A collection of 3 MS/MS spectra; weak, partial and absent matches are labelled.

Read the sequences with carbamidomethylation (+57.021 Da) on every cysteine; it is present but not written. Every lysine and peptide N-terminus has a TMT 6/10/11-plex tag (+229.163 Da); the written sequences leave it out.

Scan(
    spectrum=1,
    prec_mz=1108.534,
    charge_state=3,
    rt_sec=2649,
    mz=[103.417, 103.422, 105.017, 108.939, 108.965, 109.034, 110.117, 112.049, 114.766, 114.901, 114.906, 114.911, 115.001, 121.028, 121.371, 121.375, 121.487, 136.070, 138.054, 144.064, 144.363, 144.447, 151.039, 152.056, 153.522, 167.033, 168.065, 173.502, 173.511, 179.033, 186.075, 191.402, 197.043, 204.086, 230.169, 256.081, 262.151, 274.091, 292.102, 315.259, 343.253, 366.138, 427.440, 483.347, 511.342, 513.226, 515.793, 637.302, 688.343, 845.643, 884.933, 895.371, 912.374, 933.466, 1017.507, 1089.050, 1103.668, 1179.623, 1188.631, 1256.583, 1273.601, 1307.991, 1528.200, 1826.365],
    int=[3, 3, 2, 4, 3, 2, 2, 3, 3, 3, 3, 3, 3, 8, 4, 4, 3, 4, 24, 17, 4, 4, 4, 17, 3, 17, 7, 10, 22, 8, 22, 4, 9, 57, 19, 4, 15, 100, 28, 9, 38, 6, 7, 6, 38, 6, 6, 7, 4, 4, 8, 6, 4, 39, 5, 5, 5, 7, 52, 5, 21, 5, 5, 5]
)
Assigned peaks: -
Candidates: no peptide assigned

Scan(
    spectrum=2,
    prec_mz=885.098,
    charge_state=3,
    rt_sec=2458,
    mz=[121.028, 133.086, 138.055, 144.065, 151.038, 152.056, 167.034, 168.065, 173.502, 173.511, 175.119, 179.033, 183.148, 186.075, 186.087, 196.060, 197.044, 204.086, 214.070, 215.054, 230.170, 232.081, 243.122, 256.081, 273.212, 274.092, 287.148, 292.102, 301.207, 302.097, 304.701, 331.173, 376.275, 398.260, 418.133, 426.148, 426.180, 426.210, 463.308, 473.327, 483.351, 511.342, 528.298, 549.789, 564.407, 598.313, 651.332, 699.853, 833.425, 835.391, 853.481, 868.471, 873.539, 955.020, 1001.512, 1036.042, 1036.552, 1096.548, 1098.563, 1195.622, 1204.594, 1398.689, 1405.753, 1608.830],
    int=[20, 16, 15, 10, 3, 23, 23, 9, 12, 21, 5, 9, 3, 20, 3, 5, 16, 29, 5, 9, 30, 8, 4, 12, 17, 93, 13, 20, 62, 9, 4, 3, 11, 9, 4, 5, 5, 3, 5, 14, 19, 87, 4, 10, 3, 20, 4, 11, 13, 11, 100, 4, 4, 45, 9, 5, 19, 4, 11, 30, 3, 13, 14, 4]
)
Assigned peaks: 175.12 y1 +R; 833.43 y7; 1001.51 y9 +PA; 1098.56 y10 +P; 549.79 y10^2; 1195.62 y11 +P; 598.31 y11^2; 1405.75 y13 +PL; 301.21 b1 +A; 398.26 b2 +P; 511.34 b3 +L; 873.54 b7; 273.21 a1; 483.35 a3; 138.06 HexNAc fragment; 144.07 HexNAc fragment; 168.07 HexNAc-2H2O; 186.08 HexNAc-H2O; 204.09 HexNAc; 274.09 NeuAc-H2O; 292.10 NeuAc; 853.48 Y0^2; 955.02 Y1^2; 230.17 whole tag
Candidates: {"APLPPPAPS(+947.32)QFQAR": 0.90}
Calculated mass: 2652.2745 Da
Species: Homo sapiens

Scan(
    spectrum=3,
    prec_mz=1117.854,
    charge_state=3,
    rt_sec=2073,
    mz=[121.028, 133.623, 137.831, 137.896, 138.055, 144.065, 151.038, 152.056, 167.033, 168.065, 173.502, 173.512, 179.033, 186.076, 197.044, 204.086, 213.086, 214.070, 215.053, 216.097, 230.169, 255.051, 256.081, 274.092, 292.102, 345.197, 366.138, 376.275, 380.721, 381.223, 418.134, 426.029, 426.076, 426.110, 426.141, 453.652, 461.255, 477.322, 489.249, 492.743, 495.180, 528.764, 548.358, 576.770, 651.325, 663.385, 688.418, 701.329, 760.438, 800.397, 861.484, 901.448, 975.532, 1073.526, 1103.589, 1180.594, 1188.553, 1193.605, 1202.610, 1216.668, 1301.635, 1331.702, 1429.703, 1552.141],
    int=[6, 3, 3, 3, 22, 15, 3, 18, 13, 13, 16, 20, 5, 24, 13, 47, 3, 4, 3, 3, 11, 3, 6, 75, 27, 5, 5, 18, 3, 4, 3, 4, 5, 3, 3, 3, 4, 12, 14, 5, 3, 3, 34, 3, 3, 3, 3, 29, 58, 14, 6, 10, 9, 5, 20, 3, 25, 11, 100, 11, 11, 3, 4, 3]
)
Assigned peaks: 376.28 y1 +K; 477.32 y2 +T; 548.36 y3 +A; 663.39 y4 +D; 760.44 y5 +P; 380.72 y5^2; 861.48 y6 +T; 975.53 y7 +N; 1103.59 y9 +GA; 1216.67 y10 +I; 1331.70 y11 +D; 345.20 b1 +D; 489.25 b3 +GS; 701.33 b5 +PD; 800.40 b6 +V; 901.45 b7 +T; 1073.53 b9 +TA; 1188.55 b10 +D; 1301.64 b11 +I; 1429.70 b13 +GA; 461.26 a3; 138.06 HexNAc fragment; 144.07 HexNAc fragment; 168.07 HexNAc-2H2O; 186.08 HexNAc-H2O; 204.09 HexNAc; 274.09 NeuAc-H2O; 292.10 NeuAc; 366.14 HexHexNAc; 1202.61 Y0^2; 213.09 internal-PD; 216.10 internal-NT; 230.17 whole tag
Candidates: {"DGSPDVTTADIGANTPDATK plus O-linked sugar of composition HexNAc1Hex1NeuAc2 (+947.323 Da), site not determined": 0.90}

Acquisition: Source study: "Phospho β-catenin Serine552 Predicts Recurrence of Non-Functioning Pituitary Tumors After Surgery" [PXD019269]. This sample is of Homo sapiens origin. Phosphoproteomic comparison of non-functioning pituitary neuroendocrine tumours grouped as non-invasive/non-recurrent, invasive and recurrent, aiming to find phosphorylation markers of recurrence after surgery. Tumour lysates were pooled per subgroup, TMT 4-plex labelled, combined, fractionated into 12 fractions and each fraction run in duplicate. Enzymatic digestion was performed using trypsin. Tandem mass spectra were obtained on LTQ Orbitrap by means of HCD fragmentation.